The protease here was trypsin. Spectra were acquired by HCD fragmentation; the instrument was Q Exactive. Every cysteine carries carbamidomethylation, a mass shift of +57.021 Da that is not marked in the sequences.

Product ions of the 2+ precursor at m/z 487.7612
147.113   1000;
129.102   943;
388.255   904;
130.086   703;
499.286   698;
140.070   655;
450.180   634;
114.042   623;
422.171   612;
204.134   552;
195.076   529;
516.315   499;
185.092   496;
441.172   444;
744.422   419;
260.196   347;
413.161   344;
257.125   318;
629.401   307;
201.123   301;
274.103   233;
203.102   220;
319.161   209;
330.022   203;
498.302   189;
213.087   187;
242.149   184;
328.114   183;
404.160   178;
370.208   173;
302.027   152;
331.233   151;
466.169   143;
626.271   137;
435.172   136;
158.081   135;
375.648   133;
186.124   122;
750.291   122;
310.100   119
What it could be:
  ETDLQGAIK (very high, 99%)
Mods: none
Molecular formula: C41H71N11O16
Calculated mass: 973.5080 Da
Matched intensity: 50%
Bond coverage: 7 of 8
Observed mass: 973.508 Da
Marked peaks: 147.113 = y1 | 129.102 = y1-H2O | 388.255 = y4 | 130.086 = y1-NH3 | 499.286 = y5-NH3 | 516.315 = y5 | 744.422 = y7 | 260.196 = y2 | 257.125 = int QGA | 629.401 = y6 | 203.102 = a2 | 213.087 = b2-H2O | 242.149 = int GAI | 328.114 = b3-H2O | 370.208 = int LQGA | 331.233 = y3 | 626.271 = b6-H2O